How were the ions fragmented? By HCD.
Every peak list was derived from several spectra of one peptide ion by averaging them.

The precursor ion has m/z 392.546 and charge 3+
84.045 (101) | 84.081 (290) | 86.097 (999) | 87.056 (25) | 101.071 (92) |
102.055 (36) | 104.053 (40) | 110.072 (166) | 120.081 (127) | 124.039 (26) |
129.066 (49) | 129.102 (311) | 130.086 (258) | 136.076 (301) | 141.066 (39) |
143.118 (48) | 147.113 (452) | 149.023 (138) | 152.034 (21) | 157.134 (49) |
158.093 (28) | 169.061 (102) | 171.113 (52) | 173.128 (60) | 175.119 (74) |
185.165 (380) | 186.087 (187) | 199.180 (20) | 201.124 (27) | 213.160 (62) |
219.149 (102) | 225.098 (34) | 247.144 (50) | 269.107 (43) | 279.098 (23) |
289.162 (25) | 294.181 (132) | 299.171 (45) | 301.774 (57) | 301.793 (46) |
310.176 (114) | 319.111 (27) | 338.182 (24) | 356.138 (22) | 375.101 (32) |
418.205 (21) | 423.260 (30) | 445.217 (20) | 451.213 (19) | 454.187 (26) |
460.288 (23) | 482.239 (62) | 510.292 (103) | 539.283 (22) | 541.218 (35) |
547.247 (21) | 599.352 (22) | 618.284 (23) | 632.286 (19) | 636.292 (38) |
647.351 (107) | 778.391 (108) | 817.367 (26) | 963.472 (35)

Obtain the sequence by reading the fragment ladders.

The precursor has m/z 392.546 and charge 3+, which gives a neutral mass of 1174.616 Da.

y ladder, starting at 19.018 for water plus a proton, read from the C-terminus:
y1 147.113: +128.095 = K
y2 310.176: +163.063 = Y
y3 423.260: +113.084 = L/I
y4 510.292: +87.032 = S
y5 647.351: +137.059 = H
y6 778.391: +131.040 = M
y8 963.472: +185.081 = a mass that would fit A + N, or G + Q
Gap between the last y ion and the whole peptide (MH+): 212.15 = a mass that would fit L/I + V

Reading, N- to C-terminus: [212.15][185.081]MHSLYK (unresolved stretches are given as masses). Each L may be isoleucine.

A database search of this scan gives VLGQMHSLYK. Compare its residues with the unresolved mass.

212.15: VL, 212.152 by calculation
185.081: GQ, 185.080 by calculation
The whole peptide comes to 1174.617 Da, against 1174.616 measured.

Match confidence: 99%
Labelled peaks:
ion	m/z
imm. Q-NH3	84.045
imm. K-NH3	84.081
imm. L/I	86.097
imm. Q	101.071
imm. M	104.053
imm. H	110.072
y1-H2O	129.102
y1-NH3	130.086
imm. Y	136.076
internal LG-CO	143.118
y1	147.113
internal GQ-CO	158.093
internal LG	171.113
internal SL-CO	173.128
a2	185.165
internal GQ	186.087
internal SL	201.124
b2	213.160
internal HS	225.098
internal MH	269.107
internal LGQ	299.171
y2	310.176
internal HSL	338.182
internal MHS	356.138
y3	423.260
y7-NH3++	445.217
internal GQMH	454.187
y8++	482.239
y4	510.292
y5	647.351
y6	778.391
y8	963.472